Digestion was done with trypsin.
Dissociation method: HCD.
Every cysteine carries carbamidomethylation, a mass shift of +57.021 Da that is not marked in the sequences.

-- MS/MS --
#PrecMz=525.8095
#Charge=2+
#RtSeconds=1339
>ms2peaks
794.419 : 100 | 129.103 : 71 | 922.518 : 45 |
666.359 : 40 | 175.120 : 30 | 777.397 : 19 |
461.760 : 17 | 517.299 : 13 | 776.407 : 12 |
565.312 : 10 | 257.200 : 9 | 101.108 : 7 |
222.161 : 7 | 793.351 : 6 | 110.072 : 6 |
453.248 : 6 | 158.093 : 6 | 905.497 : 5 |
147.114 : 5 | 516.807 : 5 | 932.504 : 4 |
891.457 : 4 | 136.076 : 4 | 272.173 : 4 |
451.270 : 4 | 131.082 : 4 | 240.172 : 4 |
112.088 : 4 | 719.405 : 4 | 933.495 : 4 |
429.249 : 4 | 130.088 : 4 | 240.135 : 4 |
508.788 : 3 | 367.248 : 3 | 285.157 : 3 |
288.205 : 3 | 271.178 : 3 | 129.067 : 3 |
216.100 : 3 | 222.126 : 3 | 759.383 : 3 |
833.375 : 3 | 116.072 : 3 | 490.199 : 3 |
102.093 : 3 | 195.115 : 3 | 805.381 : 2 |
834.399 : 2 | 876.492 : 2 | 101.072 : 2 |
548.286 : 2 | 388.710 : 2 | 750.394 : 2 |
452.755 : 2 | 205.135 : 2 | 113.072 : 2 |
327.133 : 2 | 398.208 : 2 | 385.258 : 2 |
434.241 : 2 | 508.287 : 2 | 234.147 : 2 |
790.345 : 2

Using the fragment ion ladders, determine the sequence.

The neutral mass of the precursor (m/z 525.8095, 2+) is 1049.604 Da.

Beginning at water plus a proton (19.018), read the y ions from the C-terminus:
y1 175.120: +156.102 = R
y2 288.205: +113.085 = L/I
y3 451.270: +163.065 = Y
y4 565.312: +114.042 = N
y5 666.359: +101.047 = T
y6 794.419: +128.060 = Q
y7 922.518: +128.099 = K
What is left from the last y ion to MH+: 128.09 = K

Reading the b ions from the N-terminus, with a proton (1.007) as the start:
b2 257.200: +256.193 = a gap consistent with K + K
b3 385.258: +128.058 = Q
b(n) 876.492: +491.234 = unidentified residues
From the end of the b ladder to the whole peptide (MH+, less water): 156.11 = R

For the matched peptide, KKQTNYLR, the calculated mass is 1049.598 Da. The ladders do not distinguish L from I.

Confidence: 99%
Fragment ions: y1 = 175.120; y2 = 288.205; y3 = 451.270; y4 = 565.312; y5 = 666.359; y6 = 794.419; y7 = 922.518; y7(2+) = 461.760; b2 = 257.200; b3 = 385.258; b7 = 876.492; y1-NH3 = 158.093; y2-NH3 = 271.178; y3-NH3 = 434.241; y4-NH3 = 548.286; y6-H2O = 776.407; y6-NH3 = 777.397; y6-H2O(2+) = 388.710; y7-NH3 = 905.497; y7-H2O(2+) = 452.755; y7-NH3(2+) = 453.248; b2-NH3 = 240.172; b3-H2O = 367.248; a1 = 101.108; prec-H2O(2+) = 516.807; prec-NH3(2+) = 517.299; int(TN) = 216.100; immonium Q = 101.072; immonium R-NH3 = 112.088; immonium Y = 136.076